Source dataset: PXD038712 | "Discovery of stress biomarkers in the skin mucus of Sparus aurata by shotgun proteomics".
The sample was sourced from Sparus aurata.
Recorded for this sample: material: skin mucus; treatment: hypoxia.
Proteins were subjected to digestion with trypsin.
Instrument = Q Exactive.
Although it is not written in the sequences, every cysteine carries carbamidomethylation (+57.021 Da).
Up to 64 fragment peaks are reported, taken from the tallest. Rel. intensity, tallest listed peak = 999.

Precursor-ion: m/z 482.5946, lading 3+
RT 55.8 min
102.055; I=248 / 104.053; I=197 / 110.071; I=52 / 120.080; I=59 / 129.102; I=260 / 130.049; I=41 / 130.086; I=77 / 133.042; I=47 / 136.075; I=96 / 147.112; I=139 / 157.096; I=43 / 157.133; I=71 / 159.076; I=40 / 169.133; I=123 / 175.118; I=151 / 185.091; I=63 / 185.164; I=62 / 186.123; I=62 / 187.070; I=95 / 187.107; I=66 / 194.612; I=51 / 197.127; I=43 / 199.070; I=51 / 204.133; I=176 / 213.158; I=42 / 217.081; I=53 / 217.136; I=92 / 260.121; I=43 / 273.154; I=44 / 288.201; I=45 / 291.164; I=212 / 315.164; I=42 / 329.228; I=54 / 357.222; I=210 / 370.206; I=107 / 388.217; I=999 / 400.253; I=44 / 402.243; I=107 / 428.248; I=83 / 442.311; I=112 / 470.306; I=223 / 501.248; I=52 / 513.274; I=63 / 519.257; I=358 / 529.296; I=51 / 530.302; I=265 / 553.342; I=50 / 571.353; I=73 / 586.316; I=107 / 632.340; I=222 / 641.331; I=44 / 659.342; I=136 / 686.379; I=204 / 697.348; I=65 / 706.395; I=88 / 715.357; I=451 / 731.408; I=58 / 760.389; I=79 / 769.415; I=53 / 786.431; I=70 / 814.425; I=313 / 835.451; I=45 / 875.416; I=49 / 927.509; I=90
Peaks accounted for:
102.06: immonium E
104.05: immonium M
129.10: y(1)-H2O
130.09: y(1)-NH3
147.11: y(1)
157.10: internal PS-CO
159.08: internal TG
185.09: internal PS
185.16: internal VL-CO
186.12: b(2)
187.07: internal GE
187.11: y(2)-NH3
194.61: y(4)++
204.13: y(2)
213.16: internal VL
273.15: y(3)-H2O
291.16: y(3)
315.16: b(3)
370.21: y(4)-H2O
388.22: y(4)
400.25: a(4)
428.25: b(4)
501.25: y(5)-H2O
519.26: y(5)
529.30: b(5)
586.32: b(6)
632.34: y(6)
641.33: b(13)-H2O++
659.34: y(13)++
697.35: b(7)-H2O
715.36: b(7)
731.41: y(7)
786.43: a(8)
814.43: b(8)
927.51: b(9)
Candidate peptides: {"KGEITGEVLMPSGK": "99%"}
Modified residues: none
Intensity explained: 66%
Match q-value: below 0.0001
Protein: Filamin B (FLNB, A0A671XTP3)
Position in protein: 1742-1755
Organism: Sparus aurata
Measured neutral mass: 1444.762 Da